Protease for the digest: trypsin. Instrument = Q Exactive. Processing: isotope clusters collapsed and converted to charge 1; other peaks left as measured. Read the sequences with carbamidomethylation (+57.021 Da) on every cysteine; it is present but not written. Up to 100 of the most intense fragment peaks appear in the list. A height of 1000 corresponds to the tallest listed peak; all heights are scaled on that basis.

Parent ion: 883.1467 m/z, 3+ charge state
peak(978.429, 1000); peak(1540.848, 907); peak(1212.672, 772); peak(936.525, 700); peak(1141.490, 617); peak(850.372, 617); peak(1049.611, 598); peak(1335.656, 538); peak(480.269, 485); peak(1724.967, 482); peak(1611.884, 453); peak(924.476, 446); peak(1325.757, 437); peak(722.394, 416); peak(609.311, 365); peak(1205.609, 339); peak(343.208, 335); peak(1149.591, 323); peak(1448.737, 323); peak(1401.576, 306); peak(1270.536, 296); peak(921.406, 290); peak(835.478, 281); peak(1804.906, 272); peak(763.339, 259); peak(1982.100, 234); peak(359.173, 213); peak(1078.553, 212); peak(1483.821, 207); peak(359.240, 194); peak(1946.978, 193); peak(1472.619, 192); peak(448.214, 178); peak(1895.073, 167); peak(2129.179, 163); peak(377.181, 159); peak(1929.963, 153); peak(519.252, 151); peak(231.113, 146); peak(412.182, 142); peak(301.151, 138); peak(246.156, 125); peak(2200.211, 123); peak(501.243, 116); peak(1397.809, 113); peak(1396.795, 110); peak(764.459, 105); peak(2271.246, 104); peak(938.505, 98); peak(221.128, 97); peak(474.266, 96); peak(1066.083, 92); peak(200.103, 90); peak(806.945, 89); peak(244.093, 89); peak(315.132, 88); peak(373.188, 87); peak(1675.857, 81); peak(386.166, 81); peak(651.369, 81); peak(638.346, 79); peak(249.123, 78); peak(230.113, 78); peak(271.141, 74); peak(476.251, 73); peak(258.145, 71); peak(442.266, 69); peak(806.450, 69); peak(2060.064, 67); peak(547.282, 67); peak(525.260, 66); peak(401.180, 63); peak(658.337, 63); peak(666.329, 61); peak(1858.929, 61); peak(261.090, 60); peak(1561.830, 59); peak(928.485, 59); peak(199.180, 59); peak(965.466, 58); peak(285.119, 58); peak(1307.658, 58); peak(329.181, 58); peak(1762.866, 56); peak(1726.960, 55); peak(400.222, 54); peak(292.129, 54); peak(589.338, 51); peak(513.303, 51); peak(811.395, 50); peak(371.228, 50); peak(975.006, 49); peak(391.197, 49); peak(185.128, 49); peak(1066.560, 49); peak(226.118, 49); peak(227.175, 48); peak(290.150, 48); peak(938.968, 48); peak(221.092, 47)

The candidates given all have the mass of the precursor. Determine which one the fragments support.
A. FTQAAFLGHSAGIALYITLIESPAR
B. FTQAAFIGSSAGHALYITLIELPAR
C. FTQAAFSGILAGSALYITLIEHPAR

Answer: C

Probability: 0.99
Marked peaks:
ion	m/z
int. LA	185.128
int. IL-CO	199.180
int. QA	200.103
a2	221.128
int. IL	227.175
int. TQ	230.113
b2-H2O	231.113
y2	246.156
b2	249.123
int. SGI	258.145
int. QAA	271.141
int. AAF	290.150
int. FSG	292.129
int. TQA	301.151
int. LAGS	329.181
y3	343.208
b3-H2O	359.173
int. SGIL	371.228
b3	377.181
b4	448.214
y4	480.269
b5-H2O	501.243
b5	519.252
y5	609.311
b6	666.329
y6	722.394
y15++	806.450
y15++ isotope	806.945
y7	835.478
y8	936.525
y9	1049.611
y10	1212.672
y11	1325.757
y12	1396.795
y12 isotope	1397.809
y13	1483.821
y14	1540.848
y15	1611.884
y16	1724.967
y18	1895.073
y19	1982.100
y20	2129.179
y21	2200.211
y22	2271.246